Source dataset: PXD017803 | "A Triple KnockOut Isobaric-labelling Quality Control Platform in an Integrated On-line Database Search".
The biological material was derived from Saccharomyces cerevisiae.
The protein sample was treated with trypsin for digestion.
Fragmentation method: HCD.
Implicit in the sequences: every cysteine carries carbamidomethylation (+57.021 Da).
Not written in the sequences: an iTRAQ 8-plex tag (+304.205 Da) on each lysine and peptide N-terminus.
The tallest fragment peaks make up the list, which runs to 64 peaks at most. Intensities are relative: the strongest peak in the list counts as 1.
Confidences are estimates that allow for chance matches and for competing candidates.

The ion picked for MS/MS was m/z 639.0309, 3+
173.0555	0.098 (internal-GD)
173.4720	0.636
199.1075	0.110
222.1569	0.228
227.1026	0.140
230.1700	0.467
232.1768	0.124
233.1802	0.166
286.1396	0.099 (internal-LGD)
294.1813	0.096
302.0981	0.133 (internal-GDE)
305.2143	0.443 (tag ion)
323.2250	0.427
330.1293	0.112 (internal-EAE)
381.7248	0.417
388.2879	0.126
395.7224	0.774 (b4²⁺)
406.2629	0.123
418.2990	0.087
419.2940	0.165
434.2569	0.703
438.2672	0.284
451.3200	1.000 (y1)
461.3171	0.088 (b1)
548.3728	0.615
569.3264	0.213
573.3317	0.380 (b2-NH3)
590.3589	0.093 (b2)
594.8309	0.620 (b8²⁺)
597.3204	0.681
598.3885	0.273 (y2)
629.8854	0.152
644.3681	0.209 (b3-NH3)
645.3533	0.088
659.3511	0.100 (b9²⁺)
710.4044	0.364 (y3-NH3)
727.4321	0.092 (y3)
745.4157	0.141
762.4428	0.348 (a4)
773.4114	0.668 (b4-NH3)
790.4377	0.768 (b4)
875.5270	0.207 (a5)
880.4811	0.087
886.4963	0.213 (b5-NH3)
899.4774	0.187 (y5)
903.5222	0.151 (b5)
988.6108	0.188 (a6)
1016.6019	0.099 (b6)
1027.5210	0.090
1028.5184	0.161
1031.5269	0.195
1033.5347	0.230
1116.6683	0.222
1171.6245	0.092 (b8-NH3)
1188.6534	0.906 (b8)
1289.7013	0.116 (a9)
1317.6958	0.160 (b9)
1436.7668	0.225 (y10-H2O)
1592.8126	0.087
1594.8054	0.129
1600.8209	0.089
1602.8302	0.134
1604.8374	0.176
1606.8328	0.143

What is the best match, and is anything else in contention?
{"REAEILGDEFK": "almost certain, 99%"}

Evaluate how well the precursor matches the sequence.
Compared with the calculated m/z (639.0297), the error amounts to +1.9 ppm.

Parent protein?
Clathrin light chain (CLC1, P17891), residues 30 to 40.

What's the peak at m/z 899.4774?
That peak, m/z 899.4774, is y5: the last 5 residues (GDEFK), charge 1+.

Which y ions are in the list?
y1, y2, y3 and y5.